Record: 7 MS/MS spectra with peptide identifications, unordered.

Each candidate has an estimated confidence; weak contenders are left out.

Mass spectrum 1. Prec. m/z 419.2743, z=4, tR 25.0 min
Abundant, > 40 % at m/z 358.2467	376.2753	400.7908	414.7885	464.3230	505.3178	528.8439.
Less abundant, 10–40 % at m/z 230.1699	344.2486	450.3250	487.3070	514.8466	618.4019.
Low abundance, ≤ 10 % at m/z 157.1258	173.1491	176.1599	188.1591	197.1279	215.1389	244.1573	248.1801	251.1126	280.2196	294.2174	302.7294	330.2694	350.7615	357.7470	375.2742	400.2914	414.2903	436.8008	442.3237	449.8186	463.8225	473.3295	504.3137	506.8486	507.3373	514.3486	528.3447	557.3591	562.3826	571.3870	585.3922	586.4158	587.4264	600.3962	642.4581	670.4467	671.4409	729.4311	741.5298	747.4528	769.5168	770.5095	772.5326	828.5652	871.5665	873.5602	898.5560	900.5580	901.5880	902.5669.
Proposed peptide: (tmt)-K(tmt)QLVEIEK(tmt)
Match confidence: confident, 99%
PTMs: a TMT 6/10/11-plex tag on the N-terminus, a TMT 6/10/11-plex tag on K1 and a TMT 6/10/11-plex tag on K8
Elemental formula: C68[13C]12H139N14[15N]3O20
Error: -0.9 ppm
Observed mass: 1673.068 Da
Peak annotations:
414.7885 b(3)^2
528.8439 b(5)^2
358.2467 b(2)^2
505.3178 y(2)
376.2753 y(1)
464.3230 b(4)^2
487.3070 y(2)-H2O
230.1699 cleaved tag
618.4019 y(3)
294.2174 b(1)^2
244.1573 y(2)-H2O^2
729.4311 y(4)-H2O
587.4264 b(1)
828.5652 b(3)
600.3962 y(3)-H2O

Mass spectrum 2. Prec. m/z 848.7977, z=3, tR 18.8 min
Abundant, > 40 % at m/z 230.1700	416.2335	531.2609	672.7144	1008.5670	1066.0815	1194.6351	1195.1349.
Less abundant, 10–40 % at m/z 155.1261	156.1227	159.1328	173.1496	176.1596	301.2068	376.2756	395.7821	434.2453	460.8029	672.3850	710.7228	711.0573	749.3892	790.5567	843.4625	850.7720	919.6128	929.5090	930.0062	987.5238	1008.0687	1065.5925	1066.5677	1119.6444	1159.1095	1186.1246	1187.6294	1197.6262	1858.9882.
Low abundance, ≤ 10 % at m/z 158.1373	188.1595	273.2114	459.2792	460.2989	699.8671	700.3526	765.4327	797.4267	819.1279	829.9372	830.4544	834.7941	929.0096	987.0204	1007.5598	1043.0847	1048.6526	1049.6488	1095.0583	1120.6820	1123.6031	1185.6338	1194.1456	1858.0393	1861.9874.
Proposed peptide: (tmt)-ADDK(tmt)ETC(cam)FAEEGK(tmt)K(tmt)
Match confidence: confident, 99%
PTMs: a TMT 6/10/11-plex tag on the N-terminus, a TMT 6/10/11-plex tag on K4, carbamidomethylation on C7, a TMT 6/10/11-plex tag on K13 and a TMT 6/10/11-plex tag on K14
Elemental formula: C99[13C]16H186N22[15N]4O35S
Error: -0.0 ppm
Taxon: Homo sapiens
Observed mass: 2543.371 Da
Peak annotations:
230.1700 cleaved tag
531.2609 b(3)
416.2335 b(2)
376.2756 y(1)
790.5567 y(3)
301.2068 b(1)
395.7821 y(3)^2
919.6128 y(4)
273.2114 a(1)
460.2989 y(4)^2
1007.5598 y(11)^2
1049.6488 y(5)+i
1048.6526 y(5)

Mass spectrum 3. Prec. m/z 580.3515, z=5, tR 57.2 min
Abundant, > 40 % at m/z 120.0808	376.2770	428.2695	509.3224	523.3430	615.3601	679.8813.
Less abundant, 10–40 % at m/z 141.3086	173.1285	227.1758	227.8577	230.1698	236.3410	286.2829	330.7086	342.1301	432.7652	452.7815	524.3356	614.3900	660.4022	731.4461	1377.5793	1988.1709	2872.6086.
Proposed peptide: (tmt)-STK(tmt)EIPDEISILLLGVAHFK(tmt)
Match confidence: probable, 90%
PTMs: a TMT 6/10/11-plex tag on the N-terminus, a TMT 6/10/11-plex tag on K3 and a TMT 6/10/11-plex tag on K20
Elemental formula: C126[13C]12H228N27[15N]3O36
Error: -1.2 ppm
Taxon: Homo sapiens
Observed mass: 2896.721 Da
Peak annotations:
509.3224 b(5)^2
615.3601 b(7)^2
679.8813 b(8)^2
523.3430 y(2)
376.2770 y(1)
120.0808 Imm-F
731.4461 y(4)
660.4022 y(3)
452.7815 b(4)^2
227.1758 internal IL
230.1698 cleaved tag
342.1301 internal PDE
330.7086 y(3)^2

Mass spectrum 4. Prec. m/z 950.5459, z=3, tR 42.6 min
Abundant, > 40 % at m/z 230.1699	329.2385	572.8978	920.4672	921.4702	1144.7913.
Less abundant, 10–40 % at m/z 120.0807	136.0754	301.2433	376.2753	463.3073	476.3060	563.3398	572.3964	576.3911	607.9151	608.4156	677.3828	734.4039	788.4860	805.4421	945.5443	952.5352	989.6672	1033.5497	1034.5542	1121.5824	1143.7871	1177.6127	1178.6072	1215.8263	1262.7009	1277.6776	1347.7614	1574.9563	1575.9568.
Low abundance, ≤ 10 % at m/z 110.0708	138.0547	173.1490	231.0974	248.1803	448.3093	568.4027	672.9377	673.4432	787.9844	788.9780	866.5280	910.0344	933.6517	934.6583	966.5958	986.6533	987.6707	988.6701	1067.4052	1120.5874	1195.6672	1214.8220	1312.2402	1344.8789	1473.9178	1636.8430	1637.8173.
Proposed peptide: (tmt)-VFSNGADLSGVTEEAPLK(tmt)LSK(tmt)
Match confidence: confident, 99%
PTMs: a TMT 6/10/11-plex tag on the N-terminus, a TMT 6/10/11-plex tag on K18 and a TMT 6/10/11-plex tag on K21
Elemental formula: C119[13C]12H216N27[15N]3O39
Error: +0.1 ppm
Taxon: Homo sapiens
Observed mass: 2848.616 Da
Peak annotations:
230.1699 cleaved tag
920.4672 b(7)
329.2385 b(1)
1143.7871 y(6)
572.3964 y(6)^2
301.2433 a(1)
376.2753 y(1)
463.3073 y(2)
476.3060 b(2)
576.3911 y(3)
120.0807 Imm-F
677.3828 b(4)
563.3398 b(3)
805.4421 b(6)
607.9151 y(7)^2
734.4039 b(5)
1033.5497 b(8)
1177.6127 b(10)
933.6517 y(4)
1214.8220 y(7)
1120.5874 b(9)
448.3093 a(2)
568.4027 internal PLK(tmt)

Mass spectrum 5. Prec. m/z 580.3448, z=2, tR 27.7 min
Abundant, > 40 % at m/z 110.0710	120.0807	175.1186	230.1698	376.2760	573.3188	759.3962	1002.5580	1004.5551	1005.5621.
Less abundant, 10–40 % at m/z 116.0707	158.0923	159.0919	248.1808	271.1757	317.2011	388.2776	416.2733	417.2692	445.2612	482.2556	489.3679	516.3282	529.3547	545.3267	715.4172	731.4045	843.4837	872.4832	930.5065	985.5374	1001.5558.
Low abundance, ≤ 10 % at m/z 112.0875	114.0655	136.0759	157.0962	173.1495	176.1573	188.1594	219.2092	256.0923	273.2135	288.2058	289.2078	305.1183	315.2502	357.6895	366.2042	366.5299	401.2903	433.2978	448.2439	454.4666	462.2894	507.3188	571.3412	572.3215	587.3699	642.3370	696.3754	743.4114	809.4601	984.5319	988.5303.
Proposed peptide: (tmt)-SQQWLLR
Match confidence: confident, 99%
PTMs: a TMT 6/10/11-plex tag on the N-terminus
Elemental formula: C50[13C]4H87N14[15N]O13
Error: +3.3 ppm
Observed mass: 1158.675 Da
Peak annotations:
230.1698 cleaved tag
175.1186 y(1)
573.3188 b(3)
759.3962 b(4)
159.0919 Imm-W
317.2011 b(1)
872.4832 b(5)
158.0923 y(1)-NH3
445.2612 b(2)
731.4045 a(4)
545.3267 a(3)
843.4837 y(6)
271.1757 y(2)-NH3
417.2692 a(2)
715.4172 y(5)
112.0875 Imm-R-NH3
571.3412 precursor-H2O^2
289.2078 a(1)
401.2903 y(3)
587.3699 y(4)
288.2058 y(2)

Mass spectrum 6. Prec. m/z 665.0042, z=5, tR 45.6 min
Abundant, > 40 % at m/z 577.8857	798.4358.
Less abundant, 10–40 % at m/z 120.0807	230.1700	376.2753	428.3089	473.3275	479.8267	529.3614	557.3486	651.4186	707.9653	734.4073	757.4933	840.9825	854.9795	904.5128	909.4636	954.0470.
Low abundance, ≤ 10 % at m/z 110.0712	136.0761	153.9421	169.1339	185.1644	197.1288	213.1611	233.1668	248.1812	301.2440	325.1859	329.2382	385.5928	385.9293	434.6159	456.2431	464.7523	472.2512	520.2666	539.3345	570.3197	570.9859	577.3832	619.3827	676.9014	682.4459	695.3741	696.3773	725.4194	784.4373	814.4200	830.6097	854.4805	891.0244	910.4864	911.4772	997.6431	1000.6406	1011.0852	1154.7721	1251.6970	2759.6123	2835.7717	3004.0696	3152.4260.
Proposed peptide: (tmt)-VVEPPEK(tmt)DDQLVVLFPVQK(tmt)PK(tmt)
Match confidence: confident, 99%
PTMs: a TMT 6/10/11-plex tag on the N-terminus, a TMT 6/10/11-plex tag on K7, a TMT 6/10/11-plex tag on K19 and a TMT 6/10/11-plex tag on K21
Elemental formula: C144[13C]16H262N30[15N]4O40
Error: -2.5 ppm
Taxon: Homo sapiens
Observed mass: 3319.985 Da
Peak annotations:
577.8857 y(6)^2
798.4358 b(10)^2
557.3486 b(3)
854.9795 b(11)^2
120.0807 Imm-F
651.4186 y(7)^2
473.3275 y(2)
734.4073 b(9)^2
904.5128 b(12)^2
230.1700 cleaved tag
954.0470 b(13)^2
707.9653 y(8)^2
529.3614 y(5)^2
479.8267 y(4)^2
376.2753 y(1)
428.3089 b(2)
757.4933 y(9)^2
619.3827 b(7)^2
169.1339 internal PV-CO
185.1644 internal LV-CO
329.2382 b(1)
1154.7721 y(6)
456.2431 internal DQLV
434.6159 y(7)^3
385.9293 y(6)^3+i
301.2440 a(1)
682.4459 internal PVQK(tmt)
213.1611 internal LV
385.5928 y(6)^3
539.3345 b(3)-H2O
197.1288 internal PV
325.1859 internal PVQ
472.2512 internal FPVQ

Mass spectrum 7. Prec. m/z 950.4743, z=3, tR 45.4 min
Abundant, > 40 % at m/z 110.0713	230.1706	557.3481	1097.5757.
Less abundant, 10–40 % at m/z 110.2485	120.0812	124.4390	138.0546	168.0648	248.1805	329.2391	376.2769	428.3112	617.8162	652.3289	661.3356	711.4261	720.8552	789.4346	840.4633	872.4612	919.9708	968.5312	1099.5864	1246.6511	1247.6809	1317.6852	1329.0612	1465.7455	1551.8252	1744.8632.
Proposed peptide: (tmt)-VVEPGEQEHSFAFNIM(ox)EIQPFR
Match confidence: probable, 90%
PTMs: a TMT 6/10/11-plex tag on the N-terminus and oxidation on M16
Elemental formula: C126[13C]4H194N31[15N]O38S
Error: -1.6 ppm
Taxon: Homo sapiens
Observed mass: 2848.401 Da
Peak annotations:
110.0713 Imm-H
230.1706 cleaved tag
557.3481 b(3)
1097.5757 b(8)
840.4633 b(6)
661.3356 b(10)^2
329.2391 b(1)
872.4612 y(7)-CH4SO
120.0812 Imm-F
617.8162 b(9)^2
428.3112 b(2)
1099.5864 y(9)-CH4SO
968.5312 b(7)
789.4346 y(6)
652.3289 b(10)-H2O^2
711.4261 b(5)

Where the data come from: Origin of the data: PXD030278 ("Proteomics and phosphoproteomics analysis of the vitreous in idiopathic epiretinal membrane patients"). Species of origin: Homo sapiens. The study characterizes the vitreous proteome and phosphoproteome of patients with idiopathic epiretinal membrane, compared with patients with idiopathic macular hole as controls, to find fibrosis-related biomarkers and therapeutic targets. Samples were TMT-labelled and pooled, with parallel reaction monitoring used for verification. Vitreous lysed with protease and phosphatase inhibitors, acetone-precipitated, trypsin-digested, TMT-labelled, high-pH RP fractionated into 9 fractions, IMAC phosphopeptide enrichment; nanoLC-MS/MS on Orbitrap Exploris 480 with FAIMS, DDA HCD. Sample conditions: material: vitreous humor. Protease for the digest: trypsin. Spectra from Orbitrap Exploris 480, fragmentation method HCD.